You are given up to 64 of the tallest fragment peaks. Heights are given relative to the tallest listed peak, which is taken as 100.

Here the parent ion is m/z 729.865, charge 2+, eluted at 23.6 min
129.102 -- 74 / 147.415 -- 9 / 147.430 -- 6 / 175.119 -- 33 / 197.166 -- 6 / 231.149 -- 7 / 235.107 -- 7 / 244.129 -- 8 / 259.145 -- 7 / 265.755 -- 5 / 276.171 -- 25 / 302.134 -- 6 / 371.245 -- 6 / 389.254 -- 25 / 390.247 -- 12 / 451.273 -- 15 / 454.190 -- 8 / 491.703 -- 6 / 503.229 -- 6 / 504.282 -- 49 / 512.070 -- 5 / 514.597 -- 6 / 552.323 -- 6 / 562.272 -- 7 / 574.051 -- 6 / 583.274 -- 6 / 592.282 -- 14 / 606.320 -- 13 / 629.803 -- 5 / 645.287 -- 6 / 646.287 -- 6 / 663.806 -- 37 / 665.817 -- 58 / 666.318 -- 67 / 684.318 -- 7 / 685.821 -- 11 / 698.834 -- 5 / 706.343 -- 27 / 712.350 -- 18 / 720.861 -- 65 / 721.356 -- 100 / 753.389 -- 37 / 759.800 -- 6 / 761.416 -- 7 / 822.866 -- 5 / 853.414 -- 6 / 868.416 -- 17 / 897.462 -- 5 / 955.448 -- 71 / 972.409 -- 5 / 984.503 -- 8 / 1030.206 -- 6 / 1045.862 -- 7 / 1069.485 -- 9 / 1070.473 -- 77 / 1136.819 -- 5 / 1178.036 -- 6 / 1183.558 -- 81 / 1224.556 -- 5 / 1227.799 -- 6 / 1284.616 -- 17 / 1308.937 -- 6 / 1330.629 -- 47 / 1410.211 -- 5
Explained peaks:
175.119: y1
235.107: int. FS
259.145: b2-NH3
276.171: b2
371.245: b3-H2O
389.254: b3
390.247: y3
504.282: b4
583.274: y10-H2O^2
592.282: y10^2
606.320: y5
665.817: y11^2
666.318: y11^2 iso1
706.343: b6
720.861: precursor-H2O^2
721.356: precursor-NH3^2
753.389: y6
853.414: b7
868.416: y7
955.448: y8
1069.485: b9
1070.473: y9
1183.558: y10
1284.616: b11
1330.629: y11
Proposed peptide: KFIDSDFSESKR
Reliability: secure
PTMs: none; Formula: C64H99N17O22; Matched intensity: 71%; Stretches of unproven order: S8-E9, S10-K11

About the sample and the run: The sample: run type: standard. Tandem mass spectra were obtained by HCD. No biological sample was used; the peptides were synthesised.